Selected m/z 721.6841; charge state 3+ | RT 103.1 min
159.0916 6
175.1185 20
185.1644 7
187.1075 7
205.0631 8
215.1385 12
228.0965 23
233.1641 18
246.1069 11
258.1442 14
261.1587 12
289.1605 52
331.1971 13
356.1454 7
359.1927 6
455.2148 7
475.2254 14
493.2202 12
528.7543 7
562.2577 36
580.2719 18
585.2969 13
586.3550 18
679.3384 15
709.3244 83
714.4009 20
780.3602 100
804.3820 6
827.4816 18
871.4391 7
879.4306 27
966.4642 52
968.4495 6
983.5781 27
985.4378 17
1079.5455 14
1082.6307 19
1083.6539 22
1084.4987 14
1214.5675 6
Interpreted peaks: 780.36 [y(7)]; 709.32 [y(6)]; 289.16 [y(2)]; 966.46 [y(9)]; 562.26 [y(5)]; 879.43 [y(8)]; 175.12 [y(1)]; 233.16 [a(2)]; 985.44 [b(8)]; 258.14 [internal SVA]; 1084.50 [b(9)]; 1079.55 [y(10)]; 475.23 [y(4)]; 493.22 [b(8)++]; 261.16 [b(2)]; 187.11 [internal SV]
Leading candidate: LFDNHDKDVLSVAFSADNR (0.99)
Modified residues: none | Chemical formula: C94H143N27O32 | Share of listed intensity explained: 62% | Bond coverage: 11 of 18 | Order not fixed by the main ion series: L1-F2, D3-D8, A16-D17

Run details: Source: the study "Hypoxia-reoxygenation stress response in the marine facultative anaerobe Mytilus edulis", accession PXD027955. This one is from Mytilus edulis. Conditions of this sample: material: digestive gland mitochondria; extract: phosphoprotein enrichment; treatment: normoxic control. Cleaved with trypsin. Source instrument: Q Exactive.